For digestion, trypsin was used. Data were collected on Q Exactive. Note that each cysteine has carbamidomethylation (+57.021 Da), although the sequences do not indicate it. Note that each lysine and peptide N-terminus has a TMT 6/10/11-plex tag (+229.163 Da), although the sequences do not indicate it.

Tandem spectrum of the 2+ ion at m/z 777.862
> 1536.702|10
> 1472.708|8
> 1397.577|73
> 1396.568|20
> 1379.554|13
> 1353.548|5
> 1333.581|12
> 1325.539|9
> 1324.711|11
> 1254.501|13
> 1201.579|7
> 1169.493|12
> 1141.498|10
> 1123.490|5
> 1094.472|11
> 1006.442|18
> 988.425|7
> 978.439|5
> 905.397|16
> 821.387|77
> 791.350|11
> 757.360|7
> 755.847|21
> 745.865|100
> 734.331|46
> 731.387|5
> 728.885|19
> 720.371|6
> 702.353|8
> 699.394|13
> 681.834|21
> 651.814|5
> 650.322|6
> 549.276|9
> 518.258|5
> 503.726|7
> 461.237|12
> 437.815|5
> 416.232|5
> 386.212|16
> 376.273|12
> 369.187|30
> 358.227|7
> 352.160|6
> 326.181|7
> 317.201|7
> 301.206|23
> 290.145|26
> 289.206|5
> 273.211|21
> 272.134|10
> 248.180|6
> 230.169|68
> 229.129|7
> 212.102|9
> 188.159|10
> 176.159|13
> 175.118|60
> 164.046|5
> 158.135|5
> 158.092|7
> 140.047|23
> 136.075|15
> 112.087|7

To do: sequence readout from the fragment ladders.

The 2+ precursor at m/z 777.862 corresponds to a neutral mass of 1553.709 Da.

y series, read from the C-terminus, starting from water plus a proton (19.018):
y1 175.118: +156.100 = R
y3 386.212: +211.094 = possibly N + P (order not shown)
y4 549.276: +163.064 = Y
y5 650.322: +101.046 = T
y7 821.387: +171.065 = possibly G + N (order not shown)
y 1094.472: +273.085 = residues not identified by this step
y 1254.501: +160.029 = C(+57.02)
Difference between MH+ and the last y ion: 300.22 = A with the terminal +229.16

The b ions, taken from the N-terminus, build up from a proton (1.007):
b1 301.206: +300.199 = A with the terminal +229.16
b2 461.237: +160.031 = C(+57.02)
b3 518.258: +57.021 = G
b5 734.331: +216.073 = possibly D + T, or E + S (order not shown)
b6 791.350: +57.019 = G
b7 905.397: +114.047 = N
b8 1006.442: +101.045 = T
b9 1169.493: +163.051 = Y
From: last b ion; to: whole peptide (MH+ - H2O); difference: 367.21 = residues not identified by this step

What the steps support is ACG<216.073>GNTY<211.094>R; they leave the rest open.

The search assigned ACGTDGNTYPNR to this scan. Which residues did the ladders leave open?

TD weighs 216.075, for the gap of 216.073.
PN weighs 211.096, for the gap of 211.094.
The peptide's calculated mass is 1553.710 Da.

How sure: near certain
Assignments:
y1	175.118
y3	386.212
y4	549.276
y5	650.322
y7	821.387
y10	1094.472
y11	1254.501
b1	301.206
b2	461.237
b3	518.258
b5	734.331
b6	791.350
b7	905.397
b8	1006.442
b9	1169.493
y1-NH3	158.092
y2-NH3	272.134
y3-NH3	369.187
b8-H2O	988.425
a1	273.211
int PN	212.102
immonium R-NH3	112.087
immonium Y	136.075
cleaved tag	230.169